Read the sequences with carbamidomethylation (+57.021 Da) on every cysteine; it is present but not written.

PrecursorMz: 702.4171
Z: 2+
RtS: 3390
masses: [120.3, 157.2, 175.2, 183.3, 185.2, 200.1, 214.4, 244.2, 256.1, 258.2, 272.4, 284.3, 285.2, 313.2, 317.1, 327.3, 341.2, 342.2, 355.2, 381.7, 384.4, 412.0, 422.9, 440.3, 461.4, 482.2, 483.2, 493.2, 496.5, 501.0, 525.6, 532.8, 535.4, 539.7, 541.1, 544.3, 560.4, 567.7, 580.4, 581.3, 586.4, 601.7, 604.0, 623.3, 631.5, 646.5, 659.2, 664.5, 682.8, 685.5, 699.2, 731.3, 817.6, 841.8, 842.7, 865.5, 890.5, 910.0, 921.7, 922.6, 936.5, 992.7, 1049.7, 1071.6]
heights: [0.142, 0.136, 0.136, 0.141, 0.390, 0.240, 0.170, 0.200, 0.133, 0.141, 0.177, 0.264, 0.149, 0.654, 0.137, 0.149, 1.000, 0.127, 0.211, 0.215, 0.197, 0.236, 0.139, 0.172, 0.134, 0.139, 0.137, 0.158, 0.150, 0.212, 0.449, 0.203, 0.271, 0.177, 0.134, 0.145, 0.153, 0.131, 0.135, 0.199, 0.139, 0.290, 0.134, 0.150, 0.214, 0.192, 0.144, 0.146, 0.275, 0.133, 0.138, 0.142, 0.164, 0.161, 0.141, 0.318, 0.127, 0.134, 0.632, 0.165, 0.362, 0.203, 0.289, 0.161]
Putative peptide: IAQVAPLAEAVPPK
Probability: 99%
Modifications: none
Calculated mass: 1402.8184 Da
Matched intensity: 31%
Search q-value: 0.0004
Observed mass: 1402.820 Da
Residues the ladder does not order: I1-A2, L7-A10, P13-K14
Marked peaks: 341.2 (y3), 313.2 (b3), 921.7 (y9), 185.2 (b2), 992.7 (y10), 244.2 (y2), 440.3 (y4), 922.6 (y9 M+1), 493.2 (y5-H2O), 623.3 (y6-NH3), 157.2 (a2), 580.4 (b6), 461.4 (y9++)

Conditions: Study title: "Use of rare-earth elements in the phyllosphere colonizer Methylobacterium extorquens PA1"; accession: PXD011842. The sample was sourced from Methylorubrum extorquens PA1. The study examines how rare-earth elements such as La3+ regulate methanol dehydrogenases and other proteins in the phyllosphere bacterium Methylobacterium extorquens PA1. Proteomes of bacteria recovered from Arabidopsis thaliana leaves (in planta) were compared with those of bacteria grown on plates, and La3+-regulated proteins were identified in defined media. Conditions of this sample: strain: PA1; material: bacterial cells. The protease here was trypsin. Data were collected with HCD fragmentation on Orbitrap Fusion. Fragments were measured at unit resolution, so match them within 0.5 m/z.